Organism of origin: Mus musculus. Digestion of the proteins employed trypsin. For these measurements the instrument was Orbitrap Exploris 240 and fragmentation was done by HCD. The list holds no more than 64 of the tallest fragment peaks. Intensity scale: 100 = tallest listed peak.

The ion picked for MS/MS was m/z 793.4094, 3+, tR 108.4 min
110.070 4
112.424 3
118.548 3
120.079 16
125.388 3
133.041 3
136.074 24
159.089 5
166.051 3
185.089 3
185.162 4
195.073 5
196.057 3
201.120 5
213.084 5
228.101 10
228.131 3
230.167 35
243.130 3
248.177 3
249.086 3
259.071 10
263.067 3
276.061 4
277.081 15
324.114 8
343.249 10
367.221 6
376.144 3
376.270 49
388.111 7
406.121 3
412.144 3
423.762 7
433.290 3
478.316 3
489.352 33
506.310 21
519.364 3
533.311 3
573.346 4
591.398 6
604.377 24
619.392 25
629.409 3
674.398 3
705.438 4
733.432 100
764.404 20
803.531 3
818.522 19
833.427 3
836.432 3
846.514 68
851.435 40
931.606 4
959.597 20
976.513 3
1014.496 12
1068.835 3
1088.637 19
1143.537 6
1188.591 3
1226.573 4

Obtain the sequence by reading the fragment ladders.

Precursor m/z 793.4094 at 3+ works out to 2377.206 Da neutral mass.

y-ion ladder, read starting at the C-terminus, from H2O plus a proton (19.018):
y1 376.270: +357.252 = K(+229.16)
y2 489.352: +113.082 = L/I
y3 604.377: +115.025 = D
y4 764.404: +160.027 = C(+57.02)
y5 851.435: +87.031 = S
y6 1014.496: +163.061 = Y
y7 1143.537: +129.041 = E
Gap from the last y ion to MH+: 1234.68 = a stretch that the mass alone does not identify

From a start of one proton (1.007), the b ions read from the N-terminal end:
b1 343.249: +342.242 = L/I with the terminal +229.16
b2 506.310: +163.061 = Y
b3 619.392: +113.082 = L/I
b4 733.432: +114.040 = N
b5 846.514: +113.082 = L/I
b6 959.597: +113.083 = L/I
b7 1088.637: +129.040 = E

Across the two ladders, b 1088.637 to the complement of y 1143.537: 147.05 = M(+15.99)

The matched sequence, (tmt)-LYLNLLEM(ox)EYSC(cam)DLK(tmt), has a theoretical mass of 2377.232 Da. The mass differences alone cannot distinguish L from I.

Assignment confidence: firm
Explained peaks:
  733.43 b4
  846.51 b5
  376.27 y1
  851.44 y5
  230.17 whole tag
  489.35 y2
  619.39 b3
  604.38 y3
  136.07 imm(Y)
  506.31 b2
  959.60 b6
  764.40 y4
  818.52 a5
  1088.64 b7
  277.08 internal-EM(ox)
  1014.50 y6
  343.25 b1
  259.07 internal-EM(ox)-H2O
  388.11 internal-EM(ox)E-H2O
  591.40 a3
  1143.54 y7
  705.44 a4
  931.61 a6
  276.06 internal-C(cam)D
  1226.57 y8-CH4SO
  833.43 y5-H2O
  243.13 internal-LE
  249.09 internal-EM(ox)-CO
  406.12 internal-EM(ox)E
  228.13 internal-LN
  133.04 imm(C(cam))
  478.32 a2